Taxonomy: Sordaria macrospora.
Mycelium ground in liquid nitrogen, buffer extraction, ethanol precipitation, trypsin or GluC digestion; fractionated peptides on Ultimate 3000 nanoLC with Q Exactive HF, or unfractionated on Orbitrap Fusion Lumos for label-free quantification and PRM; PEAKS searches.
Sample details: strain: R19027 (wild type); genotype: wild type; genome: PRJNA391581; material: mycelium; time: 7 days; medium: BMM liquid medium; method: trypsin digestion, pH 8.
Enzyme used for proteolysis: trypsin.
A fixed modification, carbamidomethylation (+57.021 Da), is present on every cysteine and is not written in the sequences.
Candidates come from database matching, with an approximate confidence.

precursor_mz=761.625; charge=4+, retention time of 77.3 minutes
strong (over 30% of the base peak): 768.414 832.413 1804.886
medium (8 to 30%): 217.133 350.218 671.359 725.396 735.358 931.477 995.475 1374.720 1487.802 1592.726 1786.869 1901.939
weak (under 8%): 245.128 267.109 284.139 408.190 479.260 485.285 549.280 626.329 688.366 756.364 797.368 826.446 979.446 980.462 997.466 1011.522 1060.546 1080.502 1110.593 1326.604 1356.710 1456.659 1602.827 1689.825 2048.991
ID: VLHEFVTPHLSNIDSDPFYPWM[+15.9949]NLR
Confidence in the match: 99%
PTMs: oxidation on M22
Intensity explained: 87%
Bond coverage: 14 of 24
Source protein: Uncharacterized protein (SMACR_08110, A0A8S8ZJH9)
Organism: Sordaria macrospora
Observed mass: 3042.471 Da
Ions assigned:
549.280,y4
735.358,y5
832.413,y6
995.475,y7
350.218,b3
479.260,b4
626.329,b5
725.396,b6
826.446,b7
1374.720,b12
1487.802,b13
1602.827,b14
1804.886,b16
1901.939,b17
2048.991,b18
485.285,y4-CH4SO
671.359,y5-CH4SO
768.414,y6-CH4SO
931.477,y7-CH4SO
1356.710,b12-H2O
1786.869,b16-H2O
217.133,int(PF-CO)
245.128,int(PF)
267.109,int(HE)
284.139,int(PW)
408.190,int(PFY)